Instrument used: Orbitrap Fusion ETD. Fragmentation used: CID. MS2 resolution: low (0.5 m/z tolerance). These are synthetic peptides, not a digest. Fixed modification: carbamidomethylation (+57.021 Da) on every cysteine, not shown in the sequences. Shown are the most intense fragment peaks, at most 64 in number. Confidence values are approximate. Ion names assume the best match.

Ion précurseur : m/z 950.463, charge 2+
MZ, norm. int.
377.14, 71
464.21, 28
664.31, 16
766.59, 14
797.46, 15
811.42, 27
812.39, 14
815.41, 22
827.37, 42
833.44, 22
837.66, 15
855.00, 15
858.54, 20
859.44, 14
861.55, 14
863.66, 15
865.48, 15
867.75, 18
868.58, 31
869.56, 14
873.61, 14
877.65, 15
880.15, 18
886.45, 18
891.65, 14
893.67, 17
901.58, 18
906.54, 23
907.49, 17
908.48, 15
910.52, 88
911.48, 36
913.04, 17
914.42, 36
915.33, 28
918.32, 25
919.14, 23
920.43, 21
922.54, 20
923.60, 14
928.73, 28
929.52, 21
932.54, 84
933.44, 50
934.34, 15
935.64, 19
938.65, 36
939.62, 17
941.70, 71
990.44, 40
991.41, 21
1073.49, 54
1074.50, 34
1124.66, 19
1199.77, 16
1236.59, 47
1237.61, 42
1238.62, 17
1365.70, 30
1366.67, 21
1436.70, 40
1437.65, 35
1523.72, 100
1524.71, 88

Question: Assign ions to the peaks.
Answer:
- y3, 377.14
- y4, 464.21
- y6, 664.31
- b7, 811.42
- b7 isotope, 812.39
- y7, 827.37
- b8, 910.52
- b8 isotope, 911.48
- precursor-H2O²⁺, 941.70
- y8, 990.44
- y8 isotope, 991.41
- b9, 1073.49
- b9 isotope, 1074.50
- b10, 1236.59
- b10 isotope, 1237.61
- b11, 1365.70
- b11 isotope, 1366.67
- b12, 1436.70
- b12 isotope, 1437.65
- b13, 1523.72
- b13 isotope, 1524.71

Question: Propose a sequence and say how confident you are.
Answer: VPTERDLVYYEASPNF [99%]

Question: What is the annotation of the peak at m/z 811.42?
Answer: The peak at m/z 811.42 is assigned to b7, which represents the first 7 residues (VPTERDL), charge 1+.

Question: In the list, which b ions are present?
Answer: b7, b8, b9, b10, b11, b12 and b13.